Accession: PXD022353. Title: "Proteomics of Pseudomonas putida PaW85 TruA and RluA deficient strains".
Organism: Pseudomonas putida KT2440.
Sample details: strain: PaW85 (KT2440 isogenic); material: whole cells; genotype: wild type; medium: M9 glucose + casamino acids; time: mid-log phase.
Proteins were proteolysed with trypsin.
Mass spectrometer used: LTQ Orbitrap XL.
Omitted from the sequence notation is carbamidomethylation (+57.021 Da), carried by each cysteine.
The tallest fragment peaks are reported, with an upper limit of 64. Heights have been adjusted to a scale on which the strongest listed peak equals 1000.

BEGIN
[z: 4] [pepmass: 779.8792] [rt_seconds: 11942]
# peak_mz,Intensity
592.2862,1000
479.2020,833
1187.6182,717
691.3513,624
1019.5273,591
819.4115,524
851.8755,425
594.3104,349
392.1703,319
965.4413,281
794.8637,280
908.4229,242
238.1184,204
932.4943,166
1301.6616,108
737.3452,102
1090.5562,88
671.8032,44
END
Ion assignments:
* 392.1703 = y3
* 479.2020 = y4
* 592.2862 = y5
* 594.3104 = y11(2+)
* 671.8032 = b13-H2O(2+)
* 691.3513 = y6
* 737.3452 = b14(2+)
* 794.8637 = b15(2+)
* 819.4115 = y7
* 851.8755 = b16(2+)
* 908.4229 = b17(2+)
* 932.4943 = y8
* 965.4413 = b18(2+)
* 1019.5273 = y9
* 1090.5562 = y10
* 1187.6182 = y11
* 1301.6616 = y12
Top hit: SPNPEKTEEGGSFLDNINPASLQVLSGCR
How sure: 90%
Monoisotopic mass: 3115.4880 Da
Error: -0.1 ppm
Matched intensity: 97%
Bond coverage: 13 of 28
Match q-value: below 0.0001
Taxon: Pseudomonas putida
Neutral mass: 3115.488 Da
Order not shown by the fragments: S1-L14, G27-R29